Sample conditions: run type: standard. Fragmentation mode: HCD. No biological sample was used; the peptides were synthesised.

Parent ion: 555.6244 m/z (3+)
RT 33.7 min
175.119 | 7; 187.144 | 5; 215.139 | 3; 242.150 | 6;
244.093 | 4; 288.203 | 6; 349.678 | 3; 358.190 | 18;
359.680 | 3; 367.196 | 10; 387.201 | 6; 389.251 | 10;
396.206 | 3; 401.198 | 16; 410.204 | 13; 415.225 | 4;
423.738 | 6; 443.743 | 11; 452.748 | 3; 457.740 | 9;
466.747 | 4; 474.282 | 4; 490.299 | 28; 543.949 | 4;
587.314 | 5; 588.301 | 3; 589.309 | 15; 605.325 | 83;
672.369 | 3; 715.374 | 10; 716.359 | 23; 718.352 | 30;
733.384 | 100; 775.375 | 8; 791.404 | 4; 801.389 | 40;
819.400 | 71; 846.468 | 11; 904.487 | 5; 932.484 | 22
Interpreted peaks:
175.119 → y1+ +R
288.203 → y2+ +L
389.251 → y3+ +T
490.299 → y4+ +T
605.325 → y5+ +D
733.384 → y6+ +Q
367.196 → y6++
846.468 → y7+ +L
423.738 → y7++
474.282 → b4+
589.309 → b5+ +D
718.352 → b6+ +E
359.680 → b6++
819.400 → b7+ +T
410.204 → b7++
932.484 → b8+ +L
466.747 → b8++
587.314 → y5-H2O+
588.301 → y5-NH3+
715.374 → y6-H2O+
716.359 → y6-NH3+
358.190 → y6-H2O++
415.225 → y7-NH3++
801.389 → b7-H2O+
401.198 → b7-H2O++
457.740 → b8-H2O++
791.404 → a7+
904.487 → a8+
187.144 → int TL-CO
215.139 → int TL
242.150 → int LQ
244.093 → int QD
Proposed peptides:
- VRFADETLQDTTLR	almost certain, 99%
PTMs: none
Share of listed intensity explained: 93%
Bonds covered: 10 of 13